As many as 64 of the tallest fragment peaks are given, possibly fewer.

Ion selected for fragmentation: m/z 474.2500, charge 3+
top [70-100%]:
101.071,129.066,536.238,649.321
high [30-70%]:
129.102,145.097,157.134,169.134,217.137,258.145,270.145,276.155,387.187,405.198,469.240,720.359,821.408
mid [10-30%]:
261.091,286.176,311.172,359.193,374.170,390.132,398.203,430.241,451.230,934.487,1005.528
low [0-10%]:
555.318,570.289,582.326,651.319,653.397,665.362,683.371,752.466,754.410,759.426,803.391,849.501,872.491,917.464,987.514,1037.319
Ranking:
  GASSIAITALMEEK (0.99)
Error: +0.2 ppm
Explained intensity: 76%
Cleavages seen: 9 of 13
Organism: Mus musculus
Order not shown by the fragments: G1-A2, S3-I5, E13-K14
Fragment matches:
a2	101.071
b2	129.066
y1-H2O	129.102
y2-H2O	258.145
int(ME)	261.091
y2	276.155
int(AIT)	286.176
int(ASSI)	359.193
y3-H2O	387.187
int(MEE)	390.132
b5-H2O	398.203
y3	405.198
b6-H2O	469.240
y4	536.238
b7-H2O	582.326
y5	649.321
b8-H2O	683.371
y6	720.359
b9-H2O	754.410
y7-H2O	803.391
y7	821.408
y8-NH3	917.464
y8	934.487
y9-H2O	987.514
y9	1005.528

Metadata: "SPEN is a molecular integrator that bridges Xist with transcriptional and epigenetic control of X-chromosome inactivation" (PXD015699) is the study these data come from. The origin of the sample is Mus musculus. Experimental condition: material: nuclear extract; extract: GFP-trap immunoprecipitate. Digest: trypsin. Data were collected with HCD fragmentation on Q Exactive HF-X.